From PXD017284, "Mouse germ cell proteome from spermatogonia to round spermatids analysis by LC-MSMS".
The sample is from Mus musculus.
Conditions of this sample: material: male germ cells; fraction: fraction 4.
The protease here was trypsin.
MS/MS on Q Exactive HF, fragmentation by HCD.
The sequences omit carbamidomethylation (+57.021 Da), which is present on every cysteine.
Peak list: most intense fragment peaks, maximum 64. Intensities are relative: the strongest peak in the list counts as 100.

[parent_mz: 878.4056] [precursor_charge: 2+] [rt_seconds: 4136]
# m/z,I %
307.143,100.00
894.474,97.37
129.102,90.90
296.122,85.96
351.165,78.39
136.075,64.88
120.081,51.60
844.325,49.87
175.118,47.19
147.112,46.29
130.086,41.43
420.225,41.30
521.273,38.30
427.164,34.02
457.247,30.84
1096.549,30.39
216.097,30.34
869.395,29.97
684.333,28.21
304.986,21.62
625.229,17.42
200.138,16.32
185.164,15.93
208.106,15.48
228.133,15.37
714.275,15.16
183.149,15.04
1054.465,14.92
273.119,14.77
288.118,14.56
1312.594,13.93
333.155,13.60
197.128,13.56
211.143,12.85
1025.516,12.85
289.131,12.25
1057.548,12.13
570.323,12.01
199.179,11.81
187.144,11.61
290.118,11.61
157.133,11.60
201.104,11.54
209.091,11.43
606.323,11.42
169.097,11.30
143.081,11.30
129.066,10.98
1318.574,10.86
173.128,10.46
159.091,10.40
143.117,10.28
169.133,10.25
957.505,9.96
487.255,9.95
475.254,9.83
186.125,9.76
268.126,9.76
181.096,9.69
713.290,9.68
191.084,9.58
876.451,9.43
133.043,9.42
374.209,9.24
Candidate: QPSMSEAMPLYTLCK
Posterior probability: 0.99
Modified residues: only the fixed ones | Monoisotopic mass: 1754.8042 Da | Error: -4.3 ppm | Explained intensity: 61% | Bonds covered: 8 of 14 | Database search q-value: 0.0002 | Organism: Mus musculus | Observed mass: 1754.797 Da
Identified fragments: y1-H2O = 129.10, y1-NH3 = 130.09, imm(C(cam)) = 133.04, imm(Y) = 136.08, y1 = 147.11, internal-PL-CO = 183.15, b2-H2O = 208.11, b2-NH3 = 209.09, internal-PL = 211.14, internal-SEA = 288.12, y2-H2O = 289.13, y2-NH3 = 290.12, b3-NH3 = 296.12, y2 = 307.14, internal-PLY = 374.21, y3 = 420.23, b4-NH3 = 427.16, internal-PLYT = 475.25, y4 = 521.27, y5 = 684.33, b7-H2O = 713.29, b7-NH3 = 714.28, b8-H2O = 844.33, parent-H2O^2 = 869.40, y7 = 894.47, y8 = 1025.52, b10-H2O = 1054.47, y9 = 1096.55, b12-H2O = 1318.57